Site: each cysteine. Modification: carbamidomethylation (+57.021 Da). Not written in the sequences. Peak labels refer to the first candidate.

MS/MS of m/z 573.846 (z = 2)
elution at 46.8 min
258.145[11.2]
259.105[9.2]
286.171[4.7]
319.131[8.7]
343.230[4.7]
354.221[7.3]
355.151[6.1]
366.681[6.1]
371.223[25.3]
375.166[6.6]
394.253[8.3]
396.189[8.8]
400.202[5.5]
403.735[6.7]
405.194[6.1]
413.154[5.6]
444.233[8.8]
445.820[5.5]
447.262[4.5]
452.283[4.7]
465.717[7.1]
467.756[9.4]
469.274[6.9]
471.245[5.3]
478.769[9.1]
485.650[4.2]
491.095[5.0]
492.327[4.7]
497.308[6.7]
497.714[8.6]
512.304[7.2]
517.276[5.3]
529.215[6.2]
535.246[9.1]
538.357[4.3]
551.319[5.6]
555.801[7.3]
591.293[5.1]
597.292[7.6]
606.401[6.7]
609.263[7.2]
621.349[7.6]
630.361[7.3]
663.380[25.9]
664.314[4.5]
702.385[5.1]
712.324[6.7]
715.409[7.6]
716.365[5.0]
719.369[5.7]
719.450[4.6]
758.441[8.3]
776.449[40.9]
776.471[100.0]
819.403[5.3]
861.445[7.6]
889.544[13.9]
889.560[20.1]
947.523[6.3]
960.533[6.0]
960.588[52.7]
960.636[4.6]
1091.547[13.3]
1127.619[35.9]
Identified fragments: 663.380 = y6, 776.471 = y7 +L, 889.544 = y8 +L, 960.588 = y9 +A, 258.145 = b3 +SVA, 371.223 = b4 +L
First choice: SVALLVNGFVK
Confidence in the match: likely, 70%
Neutral mass: 1145.677 Da

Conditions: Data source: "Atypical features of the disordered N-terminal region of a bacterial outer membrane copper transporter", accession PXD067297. The biological material was derived from Caulobacter vibrioides NA1000. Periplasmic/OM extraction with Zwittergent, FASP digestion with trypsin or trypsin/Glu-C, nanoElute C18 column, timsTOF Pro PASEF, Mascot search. The sample: strain: NA1000; medium: PYE. The digest was prepared with trypsin. Tandem mass spectra were obtained on timsTOF Pro.